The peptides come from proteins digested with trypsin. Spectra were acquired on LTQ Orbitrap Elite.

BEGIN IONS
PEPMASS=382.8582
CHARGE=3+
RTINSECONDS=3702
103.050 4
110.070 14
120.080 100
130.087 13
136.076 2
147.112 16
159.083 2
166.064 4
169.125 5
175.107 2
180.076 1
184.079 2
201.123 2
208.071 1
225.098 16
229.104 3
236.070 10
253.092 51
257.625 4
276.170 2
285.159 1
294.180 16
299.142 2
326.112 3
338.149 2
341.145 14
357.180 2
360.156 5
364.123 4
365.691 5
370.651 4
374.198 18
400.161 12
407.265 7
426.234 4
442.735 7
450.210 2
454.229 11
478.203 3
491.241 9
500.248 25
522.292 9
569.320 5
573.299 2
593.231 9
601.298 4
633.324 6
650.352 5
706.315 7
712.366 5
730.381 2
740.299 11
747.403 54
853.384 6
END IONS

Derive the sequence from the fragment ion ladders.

Precursor at m/z 382.8582 and 3+, hence neutral mass 1145.553 Da.

y ions, from the C-terminus, starting at water plus a proton (19.018):
y1 147.112: +128.094 = K
y2 294.180: +147.068 = F
y3 407.265: +113.085 = L/I
y4 522.292: +115.027 = D
y5 650.352: +128.060 = Q
y6 747.403: +97.051 = P
Last y ion to MH+: 399.16 = an open gap

b ions read from the N-terminal end; the starting point is a proton (1.007):
b ion 400.161: +399.154 = an open gap
b ion 740.299: +340.138 = an open gap
b ion 853.384: +113.085 = L/I
Step from the final b ion to the whole peptide (MH+ - H2O): 275.17 = maybe F + K; order not shown

That gives [399.154]PQDLFK; these steps do not settle the rest. I and L are not distinguished.

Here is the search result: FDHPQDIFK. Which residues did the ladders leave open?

- FDH: calculated 399.154, observed 399.154
Total: 1145.551 Da calculated, 1145.553 Da from the precursor.

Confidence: confident
Peak identities:
m/z 147.112: y1
m/z 294.180: y2
m/z 407.265: y3
m/z 522.292: y4
m/z 650.352: y5
m/z 747.403: y6
m/z 442.735: y7^2
m/z 500.248: y8^2
m/z 400.161: b3
m/z 740.299: b6
m/z 370.651: b6^2
m/z 853.384: b7
m/z 130.087: y1-17
m/z 276.170: y2-18
m/z 633.324: y5-17
m/z 730.381: y6-17
m/z 365.691: y6-17^2
m/z 491.241: y8-18^2
m/z 225.098: internal DH-28
m/z 253.092: internal DH
m/z 341.145: internal PQD
m/z 454.229: internal PQDI
m/z 478.203: internal DHPQ
m/z 601.298: internal PQDIF
m/z 110.070: H immonium
m/z 120.080: F immonium